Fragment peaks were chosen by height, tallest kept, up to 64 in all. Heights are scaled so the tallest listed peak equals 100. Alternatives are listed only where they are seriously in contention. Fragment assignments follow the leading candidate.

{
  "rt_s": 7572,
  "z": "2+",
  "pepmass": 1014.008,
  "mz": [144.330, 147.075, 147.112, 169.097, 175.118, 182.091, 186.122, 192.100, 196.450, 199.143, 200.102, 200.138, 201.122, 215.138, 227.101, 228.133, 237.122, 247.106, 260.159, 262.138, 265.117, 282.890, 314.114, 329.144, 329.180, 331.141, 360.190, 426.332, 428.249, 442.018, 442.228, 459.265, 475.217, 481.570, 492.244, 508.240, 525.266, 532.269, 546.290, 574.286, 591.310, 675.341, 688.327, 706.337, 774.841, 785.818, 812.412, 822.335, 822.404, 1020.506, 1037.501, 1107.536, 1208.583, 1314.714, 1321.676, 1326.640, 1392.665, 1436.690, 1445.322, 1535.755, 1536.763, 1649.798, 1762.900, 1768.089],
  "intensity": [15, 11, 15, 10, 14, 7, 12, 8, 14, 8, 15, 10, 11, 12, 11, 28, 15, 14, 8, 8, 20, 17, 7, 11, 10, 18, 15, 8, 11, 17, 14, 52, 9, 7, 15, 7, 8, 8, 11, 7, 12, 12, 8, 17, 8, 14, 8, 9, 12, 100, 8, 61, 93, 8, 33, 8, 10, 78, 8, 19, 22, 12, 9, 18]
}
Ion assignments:
m/z 1020.506: y9
m/z 1208.583: y11
m/z 1436.690: y13
m/z 1107.536: y10
m/z 459.265: y4
m/z 1321.676: y12
m/z 228.133: internal-LN
m/z 1536.763: y14 iso1
m/z 265.117: b2
m/z 1535.755: y14
m/z 706.337: b6
m/z 492.244: b4
m/z 237.122: a2
m/z 360.190: b3-H2O
m/z 442.228: internal-LNVD
m/z 175.118: y1
m/z 247.106: b2-H2O
m/z 591.310: b5
m/z 215.138: internal-TL
m/z 675.341: y6
m/z 1649.798: y15
m/z 822.404: y7
m/z 428.249: internal-TLNV
m/z 329.144: internal-NVD
m/z 329.180: internal-TLN
m/z 200.138: internal-LN-CO
m/z 475.217: b4-NH3
m/z 1762.900: y16
m/z 688.327: b6-H2O
m/z 574.286: y5
Peptide matches: {"YTLNVDITSPTFTDGNLR": "99%"}
Modified residues: none
Monoisotopic mass: 2026.0007 Da
Bonds covered: 13 of 17
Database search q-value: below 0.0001
Neutral mass: 2026.001 Da
Order not shown by the fragments: Y1-T2, P10-T11, G15-L17

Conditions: In terms of species, the sample is from Sparus aurata. Recorded for this sample: material: skin mucus; treatment: hypoxia. Proteolysis was carried out with trypsin. Measurements were performed with Q Exactive as the instrument.